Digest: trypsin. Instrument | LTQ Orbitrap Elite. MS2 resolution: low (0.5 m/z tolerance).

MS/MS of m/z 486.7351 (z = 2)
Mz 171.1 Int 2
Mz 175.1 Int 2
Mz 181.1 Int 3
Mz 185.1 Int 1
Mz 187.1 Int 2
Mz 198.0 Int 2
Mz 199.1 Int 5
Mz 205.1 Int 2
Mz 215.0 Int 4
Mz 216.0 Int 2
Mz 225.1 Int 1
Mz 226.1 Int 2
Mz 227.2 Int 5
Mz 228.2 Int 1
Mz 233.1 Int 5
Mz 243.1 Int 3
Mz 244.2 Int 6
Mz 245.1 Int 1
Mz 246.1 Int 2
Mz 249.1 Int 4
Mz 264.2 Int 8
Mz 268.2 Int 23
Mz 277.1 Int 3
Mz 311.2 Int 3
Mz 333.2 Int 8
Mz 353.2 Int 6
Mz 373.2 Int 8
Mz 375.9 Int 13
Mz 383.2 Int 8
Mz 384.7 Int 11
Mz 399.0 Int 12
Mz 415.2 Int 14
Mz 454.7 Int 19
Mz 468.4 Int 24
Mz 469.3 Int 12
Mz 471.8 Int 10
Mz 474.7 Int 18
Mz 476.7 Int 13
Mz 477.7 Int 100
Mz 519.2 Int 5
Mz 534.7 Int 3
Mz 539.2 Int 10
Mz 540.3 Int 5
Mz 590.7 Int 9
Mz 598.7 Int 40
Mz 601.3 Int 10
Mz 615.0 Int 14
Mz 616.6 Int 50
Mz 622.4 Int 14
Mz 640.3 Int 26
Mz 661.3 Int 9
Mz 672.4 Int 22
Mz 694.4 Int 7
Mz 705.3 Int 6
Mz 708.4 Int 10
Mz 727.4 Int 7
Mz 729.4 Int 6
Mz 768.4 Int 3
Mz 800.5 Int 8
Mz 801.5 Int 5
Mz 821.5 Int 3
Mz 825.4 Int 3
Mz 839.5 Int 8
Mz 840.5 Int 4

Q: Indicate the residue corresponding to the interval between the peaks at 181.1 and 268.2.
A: Gap of 87.1 observed, consistent with residue mass 87.0 for serine (S).

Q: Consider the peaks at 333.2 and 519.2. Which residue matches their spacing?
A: The step is 186.0; tryptophan (W) has residue mass 186.1 and matches it.

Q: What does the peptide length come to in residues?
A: 8 amino acid residues.

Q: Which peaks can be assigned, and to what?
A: y1 = 181.1, y2 = 268.2, y3 = 383.2, y5 = 640.3, y6 = 768.4, y6++ = 384.7, y7 = 825.4, b2 = 205.1, b3 = 333.2, b4 = 519.2, b6 = 705.3, y5-H2O = 622.4, b2-H2O = 187.1, precursor-H2O++ = 477.7

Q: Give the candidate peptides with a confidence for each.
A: FGQWADSR(+6.02) (confidence 99%)

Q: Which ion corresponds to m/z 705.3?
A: For m/z 705.3, the assignment is b6: the first 6 residues (FGQWAD), charge 1+.